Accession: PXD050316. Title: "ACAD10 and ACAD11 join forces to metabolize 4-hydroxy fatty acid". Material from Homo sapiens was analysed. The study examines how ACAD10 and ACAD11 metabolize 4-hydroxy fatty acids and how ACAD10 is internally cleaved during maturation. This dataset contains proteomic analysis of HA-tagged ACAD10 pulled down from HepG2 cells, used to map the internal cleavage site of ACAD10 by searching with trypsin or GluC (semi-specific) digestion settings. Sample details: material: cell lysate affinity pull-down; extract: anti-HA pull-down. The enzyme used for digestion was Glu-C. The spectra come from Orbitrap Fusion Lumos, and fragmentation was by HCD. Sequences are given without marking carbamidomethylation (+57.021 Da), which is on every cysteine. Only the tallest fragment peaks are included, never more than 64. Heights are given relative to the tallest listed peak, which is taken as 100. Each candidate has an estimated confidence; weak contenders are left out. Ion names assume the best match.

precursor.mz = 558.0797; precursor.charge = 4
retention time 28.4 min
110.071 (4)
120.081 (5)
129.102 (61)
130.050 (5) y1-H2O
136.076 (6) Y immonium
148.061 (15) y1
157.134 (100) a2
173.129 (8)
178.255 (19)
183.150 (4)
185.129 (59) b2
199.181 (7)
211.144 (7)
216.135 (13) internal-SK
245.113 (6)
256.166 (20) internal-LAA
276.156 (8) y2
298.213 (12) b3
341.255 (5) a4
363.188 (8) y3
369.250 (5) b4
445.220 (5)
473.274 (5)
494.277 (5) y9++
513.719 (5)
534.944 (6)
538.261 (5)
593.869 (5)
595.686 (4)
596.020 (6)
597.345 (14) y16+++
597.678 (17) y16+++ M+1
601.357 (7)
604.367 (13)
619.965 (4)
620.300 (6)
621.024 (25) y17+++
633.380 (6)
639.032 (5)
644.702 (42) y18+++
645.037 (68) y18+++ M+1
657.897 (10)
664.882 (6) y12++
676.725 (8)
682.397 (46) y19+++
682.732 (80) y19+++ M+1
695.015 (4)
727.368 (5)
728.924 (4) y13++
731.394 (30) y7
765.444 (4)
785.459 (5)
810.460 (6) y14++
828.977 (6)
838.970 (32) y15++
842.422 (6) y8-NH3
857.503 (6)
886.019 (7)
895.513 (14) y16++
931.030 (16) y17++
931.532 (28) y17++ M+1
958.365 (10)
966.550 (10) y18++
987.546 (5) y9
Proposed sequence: ALLAALGYKNVKKQPTGLSKE (confidence 99%)
Molecular formula: C101H173N27O29
Monoisotopic mass: 2228.2893 Da
Mass error: +0.2 ppm
Bond coverage: 13 of 20
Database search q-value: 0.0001
Source protein: Multiple myeloma tumor-associated protein 2 (MMTAG2, Q9BU76)
Stretches of unproven order: A1-L2, N10-K12, K13-Q14, P15-L18